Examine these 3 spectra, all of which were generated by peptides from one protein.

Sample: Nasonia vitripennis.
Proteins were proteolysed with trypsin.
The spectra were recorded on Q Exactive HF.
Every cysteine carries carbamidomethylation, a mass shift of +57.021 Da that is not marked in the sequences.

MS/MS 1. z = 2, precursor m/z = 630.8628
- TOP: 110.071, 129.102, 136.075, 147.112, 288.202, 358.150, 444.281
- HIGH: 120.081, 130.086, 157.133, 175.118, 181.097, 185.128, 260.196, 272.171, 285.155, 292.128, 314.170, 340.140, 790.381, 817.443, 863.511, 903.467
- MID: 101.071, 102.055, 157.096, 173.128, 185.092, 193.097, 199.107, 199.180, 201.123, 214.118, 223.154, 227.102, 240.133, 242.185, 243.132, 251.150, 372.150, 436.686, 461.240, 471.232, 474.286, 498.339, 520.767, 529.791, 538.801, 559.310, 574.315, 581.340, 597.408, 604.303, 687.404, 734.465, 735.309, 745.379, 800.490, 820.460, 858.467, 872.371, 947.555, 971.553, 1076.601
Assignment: LAEFIKDPSIK
Posterior probability: 99%
Lower-ranked matches: none
Ion assignments: 102.06: Imm-E, 120.08: Imm-F, 129.10: y1-H2O, 130.09: y1-NH3, 147.11: y1, 157.13: a2, 185.13: b2, 242.19: y2-H2O, 260.20: y2, 314.17: b3, 444.28: y4, 461.24: b4, 474.29: y8^2, 529.79: y9-H2O^2, 538.80: y9^2, 559.31: y5, 574.32: b5, 687.40: y6, 800.49: y7, 817.44: b7, 947.56: y8, 1076.60: y9

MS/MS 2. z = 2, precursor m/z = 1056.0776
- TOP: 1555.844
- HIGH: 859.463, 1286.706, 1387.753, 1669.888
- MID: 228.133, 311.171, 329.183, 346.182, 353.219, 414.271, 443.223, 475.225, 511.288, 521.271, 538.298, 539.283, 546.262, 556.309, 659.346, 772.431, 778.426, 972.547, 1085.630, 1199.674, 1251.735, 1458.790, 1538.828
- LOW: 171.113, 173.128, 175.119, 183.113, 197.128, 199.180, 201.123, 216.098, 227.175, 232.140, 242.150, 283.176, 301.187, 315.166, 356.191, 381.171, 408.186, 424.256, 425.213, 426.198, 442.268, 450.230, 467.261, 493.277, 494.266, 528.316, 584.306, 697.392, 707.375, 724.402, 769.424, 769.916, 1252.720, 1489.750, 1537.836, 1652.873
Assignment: IGASLNPATSNLLSLLAENGR
Posterior probability: 99%
Lower-ranked matches: none
Ion assignments: 171.11: b2, 173.13: internal-SL-CO, 175.12: y1, 183.11: internal-SL-H2O, 199.18: internal-LL-CO, 201.12: internal-SL, 216.10: internal-GAS, 227.18: internal-LL, 228.13: internal-LN, 232.14: y2, 242.15: b3, 301.19: a4, 311.17: b4-H2O, 315.17: internal-SLN, 329.18: b4, 346.18: y3, 414.27: a5, 424.26: b5-H2O, 442.27: b5, 475.23: y4, 528.32: a6, 538.30: b6-H2O, 539.28: b6-NH3, 546.26: y5, 556.31: b6, 584.31: internal-PATSNL, 659.35: y6, 707.38: b8-NH3, 724.40: b8, 769.42: y15-H2O^2, 769.92: y15-NH3^2, 772.43: y7, 778.43: y15^2, 859.46: y8, 972.55: y9, 1085.63: y10, 1199.67: y11, 1286.71: y12, 1387.75: y13, 1458.79: y14, 1537.84: y15-H2O, 1538.83: y15-NH3, 1555.84: y15, 1652.87: y16-NH3, 1669.89: y16

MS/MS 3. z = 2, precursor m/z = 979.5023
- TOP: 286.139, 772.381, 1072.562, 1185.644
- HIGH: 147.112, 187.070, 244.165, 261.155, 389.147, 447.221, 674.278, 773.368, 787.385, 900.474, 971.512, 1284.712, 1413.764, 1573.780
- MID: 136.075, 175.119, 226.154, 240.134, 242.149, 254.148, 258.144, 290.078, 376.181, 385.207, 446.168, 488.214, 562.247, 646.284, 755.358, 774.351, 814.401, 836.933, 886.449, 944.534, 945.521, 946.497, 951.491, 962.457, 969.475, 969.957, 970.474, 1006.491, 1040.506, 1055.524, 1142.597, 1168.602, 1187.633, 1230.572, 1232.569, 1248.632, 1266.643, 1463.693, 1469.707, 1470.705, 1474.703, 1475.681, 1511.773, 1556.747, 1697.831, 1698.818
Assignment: GEVVCEVITAKPLDADNK
Posterior probability: 99%
Lower-ranked matches: none
Ion assignments: 147.11: y1, 187.07: b2, 226.15: internal-KP, 258.14: a3, 261.16: y2, 286.14: b3, 290.08: internal-CE, 376.18: y3, 385.21: b4, 389.15: internal-VCE, 447.22: y4, 488.21: internal-EVVC, 562.25: y5, 646.28: a6, 674.28: b6, 755.36: y7-NH3, 772.38: y7, 836.93: y15^2, 900.47: y8, 969.48: b9-H2O, 970.47: b9-H2O M+1, 971.51: y9, 1040.51: b10-H2O, 1055.52: y10-NH3, 1072.56: y10, 1168.60: b11-H2O, 1185.64: y11, 1266.64: b12-NH3, 1284.71: y12, 1413.76: y13, 1511.77: b14, 1556.75: y14-NH3, 1573.78: y14, 1697.83: b16

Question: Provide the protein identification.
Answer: Oligomycin sensitivity conferral protein (100117146, A0A7M6UP33).

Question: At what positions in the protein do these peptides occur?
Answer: LAEFIKDPSIK (70-80), IGASLNPATSNLLSLLAENGR (91-111), GEVVCEVITAKPLDADNK (131-148).

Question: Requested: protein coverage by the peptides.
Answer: Coverage 24% (50/207 residues).